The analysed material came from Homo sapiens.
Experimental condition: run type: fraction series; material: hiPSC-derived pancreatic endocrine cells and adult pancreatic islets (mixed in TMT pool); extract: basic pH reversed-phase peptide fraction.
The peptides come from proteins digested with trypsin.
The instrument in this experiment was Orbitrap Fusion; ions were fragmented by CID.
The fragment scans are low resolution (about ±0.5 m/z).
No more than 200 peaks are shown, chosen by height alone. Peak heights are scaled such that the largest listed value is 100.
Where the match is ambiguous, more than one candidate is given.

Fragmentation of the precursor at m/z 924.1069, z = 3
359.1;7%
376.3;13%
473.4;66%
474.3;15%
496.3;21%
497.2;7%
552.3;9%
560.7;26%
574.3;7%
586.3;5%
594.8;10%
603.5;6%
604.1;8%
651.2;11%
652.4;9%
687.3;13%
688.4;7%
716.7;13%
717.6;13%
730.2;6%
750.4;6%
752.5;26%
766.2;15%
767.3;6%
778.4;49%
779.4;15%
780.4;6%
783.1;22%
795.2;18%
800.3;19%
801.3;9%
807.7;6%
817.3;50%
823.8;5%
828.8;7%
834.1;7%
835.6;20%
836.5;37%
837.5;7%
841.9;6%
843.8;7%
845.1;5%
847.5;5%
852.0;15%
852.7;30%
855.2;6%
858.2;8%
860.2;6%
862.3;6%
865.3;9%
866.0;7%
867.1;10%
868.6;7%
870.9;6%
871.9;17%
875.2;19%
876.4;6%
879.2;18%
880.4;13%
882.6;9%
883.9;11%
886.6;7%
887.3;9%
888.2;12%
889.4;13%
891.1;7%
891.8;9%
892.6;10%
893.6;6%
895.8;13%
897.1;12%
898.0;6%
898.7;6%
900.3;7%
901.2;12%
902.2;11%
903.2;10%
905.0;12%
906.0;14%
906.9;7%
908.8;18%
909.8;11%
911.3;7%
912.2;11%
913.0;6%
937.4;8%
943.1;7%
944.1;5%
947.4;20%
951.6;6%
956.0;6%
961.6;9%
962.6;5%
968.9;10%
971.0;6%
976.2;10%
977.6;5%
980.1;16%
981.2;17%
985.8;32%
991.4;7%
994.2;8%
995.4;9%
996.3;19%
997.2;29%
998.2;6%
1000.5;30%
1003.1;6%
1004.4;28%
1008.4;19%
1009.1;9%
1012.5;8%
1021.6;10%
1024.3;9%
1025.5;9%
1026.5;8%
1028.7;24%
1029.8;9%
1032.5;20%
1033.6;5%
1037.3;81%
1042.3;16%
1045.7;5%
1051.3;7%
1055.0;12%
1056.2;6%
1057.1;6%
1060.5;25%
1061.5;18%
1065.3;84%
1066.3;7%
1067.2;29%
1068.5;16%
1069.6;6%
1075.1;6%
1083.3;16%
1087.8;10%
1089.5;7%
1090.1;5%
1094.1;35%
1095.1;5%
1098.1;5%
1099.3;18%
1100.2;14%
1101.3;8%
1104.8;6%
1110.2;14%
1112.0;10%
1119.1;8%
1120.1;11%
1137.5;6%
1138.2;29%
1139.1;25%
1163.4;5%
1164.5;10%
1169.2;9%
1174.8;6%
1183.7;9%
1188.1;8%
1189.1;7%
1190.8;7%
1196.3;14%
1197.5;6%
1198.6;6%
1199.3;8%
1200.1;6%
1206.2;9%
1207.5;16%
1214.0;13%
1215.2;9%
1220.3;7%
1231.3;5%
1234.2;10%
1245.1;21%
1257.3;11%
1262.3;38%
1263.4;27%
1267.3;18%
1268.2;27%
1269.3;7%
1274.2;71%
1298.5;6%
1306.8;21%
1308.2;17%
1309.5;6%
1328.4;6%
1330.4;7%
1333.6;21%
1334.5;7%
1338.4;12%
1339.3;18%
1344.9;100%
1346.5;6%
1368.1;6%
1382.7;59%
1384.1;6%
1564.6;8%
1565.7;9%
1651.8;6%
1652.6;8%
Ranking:
#1 [TMT6plex]-EHPGQPEDSPEAEASTLDVFTER, 0.99
Calculated monoisotopic mass: 2769.2932 Da
Error: +2.0 ppm
Share of listed intensity explained: 18%
Backbone bonds with an ion: 16 of 22
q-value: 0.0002
Source protein: Phosphofurin acidic cluster sorting protein 2 (PACS2, Q86VP3)
Position in protein: 382-404
Protein's organism: Homo sapiens
Observed mass: 2769.299 Da
Ion assignments: 359.1 b1, 552.3 y4, 651.2 y5, 716.7 b11^2, 752.5 b12^2, 766.2 y6, 767.3 y6 iso1, 778.4 b5, 779.4 b5 iso1, 817.3 b13^2 or y15-H2O^2, 852.7 b14^2, 858.2 b6-NH3, 879.2 y7, 880.4 y7 iso1, 883.9 y16^2, 895.8 b15^2, 1004.4 b7, 1060.5 b18^2, 1067.2 y9, 1089.5 y20^2, 1110.2 b19^2, 1138.2 y10 or y21^2, 1183.7 b20^2, 1234.2 b21^2, 1267.3 y11, 1298.5 b22^2, 1338.4 y12, 1564.6 y14, 1565.7 y14 iso1